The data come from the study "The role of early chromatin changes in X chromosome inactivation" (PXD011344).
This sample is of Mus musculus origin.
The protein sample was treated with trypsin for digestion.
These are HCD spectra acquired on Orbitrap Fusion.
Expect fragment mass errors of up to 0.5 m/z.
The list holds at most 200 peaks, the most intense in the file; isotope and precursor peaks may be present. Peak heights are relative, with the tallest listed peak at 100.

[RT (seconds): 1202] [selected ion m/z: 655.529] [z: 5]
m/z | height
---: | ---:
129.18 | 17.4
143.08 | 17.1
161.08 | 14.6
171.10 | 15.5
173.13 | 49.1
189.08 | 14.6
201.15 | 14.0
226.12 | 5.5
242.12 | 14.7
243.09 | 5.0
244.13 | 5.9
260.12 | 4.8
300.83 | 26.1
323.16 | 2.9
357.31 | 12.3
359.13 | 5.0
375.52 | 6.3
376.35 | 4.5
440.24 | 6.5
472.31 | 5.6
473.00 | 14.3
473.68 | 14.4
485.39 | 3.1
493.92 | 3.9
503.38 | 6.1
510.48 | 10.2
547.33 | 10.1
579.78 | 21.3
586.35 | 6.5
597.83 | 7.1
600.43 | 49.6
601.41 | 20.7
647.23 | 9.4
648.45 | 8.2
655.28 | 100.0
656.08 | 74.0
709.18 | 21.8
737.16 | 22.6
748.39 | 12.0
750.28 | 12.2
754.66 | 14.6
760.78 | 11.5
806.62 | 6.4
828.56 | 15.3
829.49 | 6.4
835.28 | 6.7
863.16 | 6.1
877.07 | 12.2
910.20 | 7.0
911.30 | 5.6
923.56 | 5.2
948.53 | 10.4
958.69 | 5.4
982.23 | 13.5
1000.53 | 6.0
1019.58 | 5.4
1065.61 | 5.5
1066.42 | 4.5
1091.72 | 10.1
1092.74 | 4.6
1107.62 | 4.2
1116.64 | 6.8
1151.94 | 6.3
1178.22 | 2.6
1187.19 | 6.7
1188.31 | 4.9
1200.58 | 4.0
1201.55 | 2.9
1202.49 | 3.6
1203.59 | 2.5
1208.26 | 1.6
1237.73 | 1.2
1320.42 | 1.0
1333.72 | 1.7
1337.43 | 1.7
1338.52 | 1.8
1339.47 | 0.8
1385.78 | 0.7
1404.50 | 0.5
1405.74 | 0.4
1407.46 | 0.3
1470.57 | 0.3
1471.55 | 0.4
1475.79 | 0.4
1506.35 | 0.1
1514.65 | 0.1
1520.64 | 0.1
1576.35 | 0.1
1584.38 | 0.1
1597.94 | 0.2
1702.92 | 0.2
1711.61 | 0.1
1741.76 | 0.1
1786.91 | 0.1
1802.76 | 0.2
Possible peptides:
* STAATDVNGFKPSGSENPKNNGNSADLPLSRK 99%
Modifications: none
Theoretical neutral mass: 3272.6022 Da
Matched intensity: 36%
Bonds covered: 16 of 31
Protein: OTU domain-containing protein 4 (Otud4, B2RRE7)
Taxon: Mus musculus
Neutral mass: 3272.609 Da
Peak annotations: 600.43 y5, 300.83 y5^2+, 579.78 y11^2+, 601.41 y5 isotope, 129.18 y1-H2O, 171.10 b2-H2O, 828.56 y7, 242.12 b3-H2O, 161.08 a2, 189.08 b2, 982.23 y28^3+, 357.31 y6^2+, 877.07 y25^3+, 948.53 y27^3+, 547.33 b6, 1091.72 y21^2+, 910.20 y26^3+, 829.49 y7 isotope, 503.38 y4, 863.16 y16^2+, 260.12 b3, 493.92 y9^2+, 485.39 y4-H2O, 1337.43 b27^2+, 1333.72 b14, 1385.78 y13